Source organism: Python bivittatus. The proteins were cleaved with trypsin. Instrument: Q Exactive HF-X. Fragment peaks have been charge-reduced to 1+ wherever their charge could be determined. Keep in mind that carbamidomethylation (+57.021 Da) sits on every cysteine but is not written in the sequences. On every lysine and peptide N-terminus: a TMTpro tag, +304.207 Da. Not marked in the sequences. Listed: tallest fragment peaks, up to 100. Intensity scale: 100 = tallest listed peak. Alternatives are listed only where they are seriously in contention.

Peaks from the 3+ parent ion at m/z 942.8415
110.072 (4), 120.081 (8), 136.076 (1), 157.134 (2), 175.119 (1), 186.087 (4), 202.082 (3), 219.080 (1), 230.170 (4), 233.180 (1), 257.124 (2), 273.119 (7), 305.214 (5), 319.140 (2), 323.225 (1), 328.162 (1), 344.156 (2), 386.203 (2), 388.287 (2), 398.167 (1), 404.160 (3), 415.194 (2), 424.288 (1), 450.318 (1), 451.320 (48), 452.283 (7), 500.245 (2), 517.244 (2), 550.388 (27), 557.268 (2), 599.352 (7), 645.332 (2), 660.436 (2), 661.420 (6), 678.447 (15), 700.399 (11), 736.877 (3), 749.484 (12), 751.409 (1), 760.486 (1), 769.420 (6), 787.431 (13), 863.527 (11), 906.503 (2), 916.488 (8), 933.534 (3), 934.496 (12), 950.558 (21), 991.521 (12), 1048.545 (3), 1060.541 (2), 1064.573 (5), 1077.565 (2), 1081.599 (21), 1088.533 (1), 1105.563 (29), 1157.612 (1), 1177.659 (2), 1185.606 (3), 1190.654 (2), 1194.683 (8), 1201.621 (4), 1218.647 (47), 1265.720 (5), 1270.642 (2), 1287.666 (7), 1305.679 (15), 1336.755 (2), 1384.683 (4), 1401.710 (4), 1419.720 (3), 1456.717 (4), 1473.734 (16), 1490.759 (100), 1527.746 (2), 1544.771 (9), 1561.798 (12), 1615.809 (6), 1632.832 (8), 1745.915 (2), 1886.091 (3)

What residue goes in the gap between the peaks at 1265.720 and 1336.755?
Between the peaks lies a gap of 71.035, matching alanine (A), for which the residue mass is 71.037.

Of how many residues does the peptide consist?
Its length is 21 residues.

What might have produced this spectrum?
FFTSFGNLSNAAAIMSNAQVK
Conf.: high, 99%

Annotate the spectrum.
451.320 is y1; 550.388 is y2; 678.447 is y3; 749.484 is y4; 863.527 is y5; 950.558 is y6; 1081.599 is y7; 1194.683 is y8; 1265.720 is y9; 1336.755 is y10; 452.283 is b1; 599.352 is b2; 700.399 is b3; 787.431 is b4; 934.496 is b5; 991.521 is b6; 1105.563 is b7; 1218.647 is b8; 1305.679 is b9; 1419.720 is b10; 1490.759 is b11; 1561.798 is b12; 1632.832 is b13; 1745.915 is b14; 660.436 is y3-H2O; 661.420 is y3-NH3; 933.534 is y6-NH3; 1064.573 is y7-NH3; 1177.659 is y8-NH3; 769.420 is b4-H2O; 916.488 is b5-H2O; 1088.533 is b7-NH3; 1201.621 is b8-NH3; 1287.666 is b9-H2O; 1401.710 is b10-H2O; 1473.734 is b11-NH3; 1544.771 is b12-NH3; 1615.809 is b13-NH3; 424.288 is a1; 906.503 is a5; 1077.565 is a7; 1190.654 is a8; 186.087 is int(NA); 202.082 is int(SN); 219.080 is int(MS); 257.124 is int(NAA); 273.119 is int(SNA); 319.140 is int(FGN); 328.162 is int(NAAA); 344.156 is int(SNAA); 386.203 is int(LSNA); 404.160 is int(MSNA); 120.081 is F immonium; 305.214 is intact tag

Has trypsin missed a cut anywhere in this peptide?
No, none.

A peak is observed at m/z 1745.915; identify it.
That peak, m/z 1745.915, is b14: the first 14 residues (FFTSFGNLSNAAAI), charge 1+.